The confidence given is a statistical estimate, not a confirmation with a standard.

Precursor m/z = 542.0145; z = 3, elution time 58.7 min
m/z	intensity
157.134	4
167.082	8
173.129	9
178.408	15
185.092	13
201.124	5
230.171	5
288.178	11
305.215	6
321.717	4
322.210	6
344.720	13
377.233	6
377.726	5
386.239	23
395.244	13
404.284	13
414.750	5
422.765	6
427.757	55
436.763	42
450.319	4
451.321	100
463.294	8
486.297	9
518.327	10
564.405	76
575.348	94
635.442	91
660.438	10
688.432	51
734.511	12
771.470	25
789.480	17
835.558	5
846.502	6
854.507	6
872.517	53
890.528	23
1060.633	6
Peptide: (+304.21)-VNGLTTVALK(+304.21) [0.99]
Chemical formula: C61[13C]14H132N14[15N]4O20
Calculated mass: 1623.0216 Da
Precursor error: +0.0 ppm
Cleavages seen: 9 of 9
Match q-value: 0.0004
Protein match: Transcriptional repressor p66-alpha (GATAD2A, Q86YP4)
Species: Homo sapiens
Precursor neutral mass: 1623.022 Da
Order not shown by the fragments: none
Interpreted peaks: 451.321: y1 | 564.405: y2 | 635.442: y3 | 734.511: y4 | 835.558: y5 | 404.284: b1 | 518.327: b2 | 575.348: b3 | 688.432: b4 | 789.480: b5 | 890.528: b6 | 1060.633: b8 | 771.470: b5-H2O | 872.517: b6-H2O | 660.438: a4 | 173.129: int(TV-CO) | 201.124: int(TV) | 305.215: tag ion

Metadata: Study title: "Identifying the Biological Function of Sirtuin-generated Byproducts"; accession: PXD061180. Sample source (organism): Homo sapiens. The digest was prepared with trypsin. Measured on Orbitrap Fusion Lumos (HCD).